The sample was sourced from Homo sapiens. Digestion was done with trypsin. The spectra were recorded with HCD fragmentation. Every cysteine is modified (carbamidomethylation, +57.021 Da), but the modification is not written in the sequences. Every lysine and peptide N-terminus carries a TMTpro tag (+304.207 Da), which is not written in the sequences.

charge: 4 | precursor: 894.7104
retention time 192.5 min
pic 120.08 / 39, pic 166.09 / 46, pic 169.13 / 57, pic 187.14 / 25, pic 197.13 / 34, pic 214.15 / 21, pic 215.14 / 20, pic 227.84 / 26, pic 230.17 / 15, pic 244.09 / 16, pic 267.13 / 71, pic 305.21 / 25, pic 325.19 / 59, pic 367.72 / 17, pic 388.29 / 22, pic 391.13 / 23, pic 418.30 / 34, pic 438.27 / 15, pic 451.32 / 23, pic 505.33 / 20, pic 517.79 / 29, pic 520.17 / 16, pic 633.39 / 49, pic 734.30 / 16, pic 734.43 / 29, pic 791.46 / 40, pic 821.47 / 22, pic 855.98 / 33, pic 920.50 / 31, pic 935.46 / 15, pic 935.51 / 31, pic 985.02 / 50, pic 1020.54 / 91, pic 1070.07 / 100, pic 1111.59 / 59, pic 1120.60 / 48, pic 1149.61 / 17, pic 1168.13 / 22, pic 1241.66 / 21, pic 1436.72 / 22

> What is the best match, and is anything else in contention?
1) LSQTSNVDKEEEAVTIEM[Oxidation]NEPVQLTF: secure, 99%

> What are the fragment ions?
120.08 = F immonium, 166.09 = y1, 169.13 = int PV-CO, 187.14 = int TI-CO, 197.13 = int PV, 215.14 = int TI, 244.09 = int NE, 267.13 = y2, 305.21 = intact tag, 325.19 = int PVQ, 391.13 = int EM[Oxidation]N, 418.30 = b1, 438.27 = int PVQL, 505.33 = b2, 520.17 = int EM[Oxidation]NE, 633.39 = b3, 734.43 = b4, 791.46 = b9^2, 821.47 = b5, 855.98 = b10^2, 920.50 = b11^2, 935.51 = b6, 985.02 = b12^2, 1020.54 = b13^2, 1070.07 = b14^2, 1111.59 = b15-H2O^2, 1120.60 = b15^2, 1149.61 = b8, 1168.13 = b16-H2O^2, 1241.66 = b17^2, 1436.72 = b20^2

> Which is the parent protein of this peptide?
Proliferating cell nuclear antigen (PCNA, P12004), residues 182 to 207.

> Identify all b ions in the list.
b1, b2, b3, b4, b5, b6, b8, b9, b10, b11, b12, b13, b14, b15, b17 and b20.